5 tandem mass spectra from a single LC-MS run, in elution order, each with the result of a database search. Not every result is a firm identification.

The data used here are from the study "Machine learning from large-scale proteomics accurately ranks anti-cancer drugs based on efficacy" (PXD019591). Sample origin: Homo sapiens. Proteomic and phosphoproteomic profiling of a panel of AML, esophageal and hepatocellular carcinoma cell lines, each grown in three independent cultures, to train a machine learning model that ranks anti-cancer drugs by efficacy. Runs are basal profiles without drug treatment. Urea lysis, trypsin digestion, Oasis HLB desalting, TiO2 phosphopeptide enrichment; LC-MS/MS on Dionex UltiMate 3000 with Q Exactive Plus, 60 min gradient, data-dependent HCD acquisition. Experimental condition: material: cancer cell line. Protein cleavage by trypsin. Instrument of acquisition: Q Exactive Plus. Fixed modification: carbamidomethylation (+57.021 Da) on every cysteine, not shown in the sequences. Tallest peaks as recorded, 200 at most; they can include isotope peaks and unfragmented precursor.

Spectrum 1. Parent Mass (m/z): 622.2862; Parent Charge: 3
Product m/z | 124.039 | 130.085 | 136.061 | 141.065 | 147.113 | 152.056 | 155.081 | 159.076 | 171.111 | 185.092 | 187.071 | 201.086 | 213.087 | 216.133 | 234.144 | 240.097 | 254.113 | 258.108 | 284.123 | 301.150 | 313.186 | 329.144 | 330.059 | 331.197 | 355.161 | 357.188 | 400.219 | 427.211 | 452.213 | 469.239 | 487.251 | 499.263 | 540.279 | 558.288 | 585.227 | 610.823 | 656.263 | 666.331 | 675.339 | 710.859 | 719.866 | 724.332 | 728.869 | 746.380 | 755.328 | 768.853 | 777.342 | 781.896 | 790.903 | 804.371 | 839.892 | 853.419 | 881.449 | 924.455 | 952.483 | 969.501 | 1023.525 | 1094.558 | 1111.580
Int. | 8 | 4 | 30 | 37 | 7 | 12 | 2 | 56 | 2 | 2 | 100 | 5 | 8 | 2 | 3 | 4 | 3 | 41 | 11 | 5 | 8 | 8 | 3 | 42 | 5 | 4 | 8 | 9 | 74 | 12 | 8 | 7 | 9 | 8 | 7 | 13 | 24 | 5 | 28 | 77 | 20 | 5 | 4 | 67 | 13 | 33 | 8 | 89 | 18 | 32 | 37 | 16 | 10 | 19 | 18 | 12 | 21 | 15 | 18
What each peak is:
147.113,y1 +K
234.144,y2 +S
331.197,y3 +P
585.227,y5 +SS(ph)
656.263,y6 +A
755.328,y7 +V
768.853,y15(2+)
804.371,y16(2+) +A
839.892,y17(2+) +A
187.071,b2 +GE
258.108,b3 +A
329.144,b4 +A
130.085,y1-NH3
216.133,y2-H2O
313.186,y3-H2O
400.219,y4-H3PO4
487.251,y5-H3PO4
558.288,y6-H3PO4
724.332,y14-H2O(2+)
719.866,y15-H3PO4(2+)
790.903,y17-H3PO4(2+)
240.097,b3-H2O
159.076,a2
301.150,a4
155.081,PG internal
171.111,AV internal
185.092,PS internal
201.086,EA internal
284.123,PGE internal
355.161,PGEA internal
357.188,AER internal
What it could be:
#1 GEAAAERPGEAAVASS(ph)PSK (0.90)
#2 GEAAAERPGEAAVAS(ph)SPSK (0.05)
The doubt is over which residue is modified.
Chemical formula: C73H122N23O32P; Monoisotopic mass: 1863.8364 Da; Order taken from the database: G1-E2, A5-A12, S15-S16

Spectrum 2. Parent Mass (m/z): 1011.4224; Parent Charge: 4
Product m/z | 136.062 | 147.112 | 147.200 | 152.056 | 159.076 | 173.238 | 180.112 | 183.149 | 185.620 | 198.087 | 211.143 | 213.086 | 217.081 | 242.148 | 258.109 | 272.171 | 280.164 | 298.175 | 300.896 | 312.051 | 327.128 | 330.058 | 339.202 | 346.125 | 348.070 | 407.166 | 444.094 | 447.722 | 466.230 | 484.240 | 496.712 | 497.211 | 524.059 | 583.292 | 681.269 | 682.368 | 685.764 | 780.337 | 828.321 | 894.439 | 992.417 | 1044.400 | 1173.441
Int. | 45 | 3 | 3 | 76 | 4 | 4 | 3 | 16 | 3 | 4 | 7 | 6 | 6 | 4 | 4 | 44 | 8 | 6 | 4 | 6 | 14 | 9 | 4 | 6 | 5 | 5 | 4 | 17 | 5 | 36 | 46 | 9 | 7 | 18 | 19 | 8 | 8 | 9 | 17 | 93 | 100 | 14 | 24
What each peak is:
272.171,y2 +PR
681.269,y5 +NQS(ph)
780.337,y6 +V
992.417,y8 +PD
496.712,y8(2+)
828.321,b8
1044.400,b10 +SE
1173.441,b11 +E
583.292,y5-H3PO4
894.439,y8-H3PO4
447.722,y8-H3PO4(2+)
407.166,b4-H2O
685.764,b14-H2O(2+)
159.076,a2
183.149,PL-CO internal
211.143,PL internal
213.086,PD internal
217.081,SE internal
242.148,LQ internal
280.164,PLS-H2O internal
298.175,PLS internal
339.202,LQP internal
346.125,SEE internal
484.240,PLSAD internal
497.211,y8(2+) 13C
What it could be:
#1 EGTHATCASEEGGTESSESGSSLQPLSADSTPDVNQS(ph)PR (0.60)

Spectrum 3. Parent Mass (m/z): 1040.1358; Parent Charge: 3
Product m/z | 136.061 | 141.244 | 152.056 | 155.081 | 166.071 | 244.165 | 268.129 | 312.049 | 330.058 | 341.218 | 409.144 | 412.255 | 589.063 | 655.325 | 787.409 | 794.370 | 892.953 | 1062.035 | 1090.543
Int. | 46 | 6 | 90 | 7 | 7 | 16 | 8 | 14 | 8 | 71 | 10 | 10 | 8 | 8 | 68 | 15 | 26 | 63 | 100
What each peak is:
244.165,y2 +PK
341.218,y3 +P
412.255,y4 +A
787.409,y14(2+)
892.953,y16(2+) +PN
1062.035,y20(2+)
1090.543,y21(2+) +G
155.081,GP internal
What it could be:
#1 QNS(ph)DPTSEGPGPSPNPPAWVRPDNEAPPK (0.40)
#2 QNSDPT(ph)SEGPGPSPNPPAWVRPDNEAPPK (0.30)
#3 QNSDPTS(ph)EGPGPSPNPPAWVRPDNEAPPK (0.20)
The doubt is over which residue is modified.

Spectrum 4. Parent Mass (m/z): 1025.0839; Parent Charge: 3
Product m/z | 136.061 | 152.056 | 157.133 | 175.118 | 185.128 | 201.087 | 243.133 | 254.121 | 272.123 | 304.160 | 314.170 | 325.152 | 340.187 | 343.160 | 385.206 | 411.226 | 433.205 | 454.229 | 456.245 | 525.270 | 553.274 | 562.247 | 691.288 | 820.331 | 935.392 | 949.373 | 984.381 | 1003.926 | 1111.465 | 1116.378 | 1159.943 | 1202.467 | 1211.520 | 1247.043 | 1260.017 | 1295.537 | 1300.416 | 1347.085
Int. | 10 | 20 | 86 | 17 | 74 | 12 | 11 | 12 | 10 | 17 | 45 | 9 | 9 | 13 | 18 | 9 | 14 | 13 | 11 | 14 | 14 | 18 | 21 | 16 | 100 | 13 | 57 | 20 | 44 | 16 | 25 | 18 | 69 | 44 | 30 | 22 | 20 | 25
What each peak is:
175.118,y1 +R
304.160,y2 +E
433.205,y3 +E
562.247,y4 +E
691.288,y5 +E
820.331,y6 +E
949.373,y7 +E
1116.378,y8 +S(ph)
185.128,b2 +AL
314.170,b3 +E
385.206,b4 +A
456.245,b5 +A
1300.416,y10-H3PO4
984.381,y16-H3PO4(2+)
525.270,b6-H2O
157.133,a2
201.087,EA internal
243.133,LE internal
272.123,EAA internal
What it could be:
#1 ALEAASLSQHPPSLCIS(ph)DS(ph)EEEEEER (0.95)
Chemical formula: C119H191N33O56P2S; Monoisotopic mass: 3072.2308 Da; Order taken from the database: A1-L2, S6-D18

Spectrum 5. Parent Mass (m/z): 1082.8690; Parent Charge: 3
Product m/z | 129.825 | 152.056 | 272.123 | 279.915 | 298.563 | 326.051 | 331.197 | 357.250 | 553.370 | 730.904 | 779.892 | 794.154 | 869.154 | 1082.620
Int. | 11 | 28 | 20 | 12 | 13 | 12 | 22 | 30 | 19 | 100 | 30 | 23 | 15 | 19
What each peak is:
357.250,y3 +PIK
553.370,y5 +PV
779.892,y14(2+)
272.123,b3 +DGV
730.904,y14-H3PO4(2+)
What it could be:
#1 DGVLTLANNVT(ph)PAKDVPPLSETEAT(ph)PVPIK (0.30)
#2 DGVLTLANNVT(ph)PAKDVPPLS(ph)ETEATPVPIK (0.15)
#3 DGVLTLANNVT(ph)PAKDVPPLSET(ph)EATPVPIK (0.05)
#4 DGVLT(ph)LANNVTPAKDVPPLSETEAT(ph)PVPIK (0.05)
The doubt is over which residue is modified.